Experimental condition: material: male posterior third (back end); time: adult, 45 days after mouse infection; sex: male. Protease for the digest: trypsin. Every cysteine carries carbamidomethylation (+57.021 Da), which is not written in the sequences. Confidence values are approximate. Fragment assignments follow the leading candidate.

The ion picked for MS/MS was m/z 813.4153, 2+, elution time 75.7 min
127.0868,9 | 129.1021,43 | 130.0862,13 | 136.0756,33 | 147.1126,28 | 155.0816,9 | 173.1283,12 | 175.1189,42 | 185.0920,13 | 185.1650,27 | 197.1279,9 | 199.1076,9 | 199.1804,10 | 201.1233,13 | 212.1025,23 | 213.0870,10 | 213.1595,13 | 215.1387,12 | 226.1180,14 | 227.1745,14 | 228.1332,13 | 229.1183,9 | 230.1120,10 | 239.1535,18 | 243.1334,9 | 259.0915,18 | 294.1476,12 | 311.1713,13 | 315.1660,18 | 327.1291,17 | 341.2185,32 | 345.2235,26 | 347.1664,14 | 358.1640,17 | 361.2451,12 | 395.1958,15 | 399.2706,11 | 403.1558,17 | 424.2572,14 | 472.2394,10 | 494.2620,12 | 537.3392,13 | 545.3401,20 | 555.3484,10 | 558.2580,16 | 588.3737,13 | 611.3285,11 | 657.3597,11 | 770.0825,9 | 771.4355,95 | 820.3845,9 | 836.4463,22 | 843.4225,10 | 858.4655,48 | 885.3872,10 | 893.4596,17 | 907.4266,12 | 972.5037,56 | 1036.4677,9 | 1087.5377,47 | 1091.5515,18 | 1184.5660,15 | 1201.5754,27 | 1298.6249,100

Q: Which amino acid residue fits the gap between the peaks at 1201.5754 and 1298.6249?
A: The peaks are 97.0495 apart, matching proline (P) with residue mass 97.0528.

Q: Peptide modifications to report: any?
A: No modification to report.

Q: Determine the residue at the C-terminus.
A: Arginine (R).

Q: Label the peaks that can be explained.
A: 175.1189 [y1 +R], 345.2235 [y3 +GI], 545.3401 [y5 +TV], 771.4355 [y7 +PE], 858.4655 [y8 +S], 972.5037 [y9 +N], 1087.5377 [y10 +D], 1201.5754 [y11 +N], 1298.6249 [y12 +P], 213.1595 [b2 +VL], 657.3597 [y6-17], 185.1650 [a2], 173.1283 [int. TV-28], 185.0920 [int. SP], 201.1233 [int. TV], 212.1025 [int. PN], 213.0870 [int. DP], 229.1183 [int. LD], 327.1291 [int. DPN]

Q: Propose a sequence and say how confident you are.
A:
- VLDPNDNSPETVGIR, 0.90

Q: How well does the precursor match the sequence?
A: The theoretical value, m/z 813.4101, yields a relative error of +6.4 ppm.

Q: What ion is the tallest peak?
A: m/z 1298.6249 corresponds to y12, i.e. the last 12 residues (PNDNSPETVGIR), charge 1+.

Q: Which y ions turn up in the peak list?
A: y1, y3, y5, y7, y8, y9, y10, y11 and y12.